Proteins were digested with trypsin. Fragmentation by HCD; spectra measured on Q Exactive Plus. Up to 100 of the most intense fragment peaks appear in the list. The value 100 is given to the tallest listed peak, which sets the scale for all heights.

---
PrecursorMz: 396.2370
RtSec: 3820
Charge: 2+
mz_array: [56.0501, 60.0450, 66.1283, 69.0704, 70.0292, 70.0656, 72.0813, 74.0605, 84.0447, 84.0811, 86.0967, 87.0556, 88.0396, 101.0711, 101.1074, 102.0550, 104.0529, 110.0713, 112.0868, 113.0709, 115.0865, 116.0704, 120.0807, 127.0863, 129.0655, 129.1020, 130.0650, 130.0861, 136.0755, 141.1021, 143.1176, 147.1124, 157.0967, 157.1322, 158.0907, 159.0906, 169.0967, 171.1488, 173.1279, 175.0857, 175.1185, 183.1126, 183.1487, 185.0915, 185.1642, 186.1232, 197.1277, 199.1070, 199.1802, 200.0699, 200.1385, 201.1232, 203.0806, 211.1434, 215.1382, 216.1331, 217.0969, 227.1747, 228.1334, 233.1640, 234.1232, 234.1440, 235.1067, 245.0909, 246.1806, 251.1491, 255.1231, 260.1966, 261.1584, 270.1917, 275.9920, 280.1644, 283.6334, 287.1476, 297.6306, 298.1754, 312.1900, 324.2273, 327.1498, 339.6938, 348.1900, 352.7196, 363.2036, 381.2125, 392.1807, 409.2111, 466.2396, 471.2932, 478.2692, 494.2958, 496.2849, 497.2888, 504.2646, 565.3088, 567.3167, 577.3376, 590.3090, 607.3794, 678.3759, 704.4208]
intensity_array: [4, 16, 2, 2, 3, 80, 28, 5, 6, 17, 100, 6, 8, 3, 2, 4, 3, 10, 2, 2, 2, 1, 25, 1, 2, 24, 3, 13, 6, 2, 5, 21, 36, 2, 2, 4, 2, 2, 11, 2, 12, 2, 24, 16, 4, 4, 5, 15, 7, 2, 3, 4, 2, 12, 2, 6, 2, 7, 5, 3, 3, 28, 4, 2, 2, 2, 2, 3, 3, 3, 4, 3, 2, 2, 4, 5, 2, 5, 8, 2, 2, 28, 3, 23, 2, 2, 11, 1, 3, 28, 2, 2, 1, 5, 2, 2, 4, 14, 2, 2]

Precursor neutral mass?
The neutral mass is 790.459 Da, from (m/z − 1.00728) × 2.

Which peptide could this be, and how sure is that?
SPIIFSK
Chance of being right: 0.99

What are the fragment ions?
60.05 [a1], 70.07 [Imm-P], 84.08 [Imm-K-NH3], 86.10 [Imm-L/I], 101.11 [Imm-K], 120.08 [Imm-F], 129.10 [y1-H2O], 130.09 [y1-NH3], 147.11 [y1], 157.10 [a2], 183.15 [internal-PI-CO], 185.09 [b2], 199.18 [internal-II-CO], 211.14 [internal-PI], 216.13 [y2-H2O], 217.10 [internal-FS-H2O], 227.17 [internal-II], 233.16 [internal-IF-CO], 234.14 [y2], 235.11 [internal-FS], 261.16 [internal-IF], 280.16 [b3-H2O], 298.18 [b3], 324.23 [internal-PII], 348.19 [internal-IFS], 352.72 [y6²⁺], 363.20 [y3-H2O], 381.21 [y3], 471.29 [internal-PIIF], 494.30 [y4], 607.38 [y5]

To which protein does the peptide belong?
Oxaloacetate tautomerase Fahd2a, mitochondrial (Fahd2a, Q3TC72), residues 129 to 135.

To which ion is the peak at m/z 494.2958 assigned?
It is y4 at m/z 494.2958: the last 4 residues (IFSK), charge 1+.

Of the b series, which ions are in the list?
b2 and b3.

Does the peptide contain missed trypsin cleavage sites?
There are none.